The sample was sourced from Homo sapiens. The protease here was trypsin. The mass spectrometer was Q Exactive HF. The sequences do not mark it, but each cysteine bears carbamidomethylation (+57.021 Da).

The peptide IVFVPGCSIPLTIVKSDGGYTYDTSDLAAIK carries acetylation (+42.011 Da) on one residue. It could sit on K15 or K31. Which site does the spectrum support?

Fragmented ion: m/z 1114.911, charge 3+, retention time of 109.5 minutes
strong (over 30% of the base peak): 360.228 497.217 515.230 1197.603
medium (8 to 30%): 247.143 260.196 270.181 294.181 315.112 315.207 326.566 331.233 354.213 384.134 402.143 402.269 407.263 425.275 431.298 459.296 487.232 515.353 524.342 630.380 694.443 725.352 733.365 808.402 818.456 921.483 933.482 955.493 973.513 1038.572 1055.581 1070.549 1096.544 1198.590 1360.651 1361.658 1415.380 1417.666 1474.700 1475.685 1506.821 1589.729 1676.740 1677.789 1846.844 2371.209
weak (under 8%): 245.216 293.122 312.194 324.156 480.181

IVFVPGCSIPLTIVK(ac)SDGGYTYDTSDLAAIK, with K15 as the site. Ion(s) y3 at 331.233, y10 at 1096.544 and y11 at 1197.603: match for K15, no match for K31.

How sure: high
Identified fragments: 360.228 b3; 515.230 int. PGCSI; 1197.603 y11; 331.233 y3; 1096.544 y10; 973.513 b9; 402.269 y4; 431.298 a4; 515.353 y5; 315.112 int. PGC; 1474.700 y14; 1676.740 y16; 818.456 y8; 933.482 y9; 694.443 int. PLTIVK(ac); 459.296 b4; 1417.666 y13; 1846.844 y17; 260.196 y2; 1361.658 y12 iso1; 1589.729 y15; 524.342 int. PLTIV; 247.143 int. VF; 955.493 b9-H2O; 270.181 int. VK(ac); 402.143 int. PGCS; 425.275 int. IPLT; 1070.549 b10; 1360.651 y12; 630.380 y6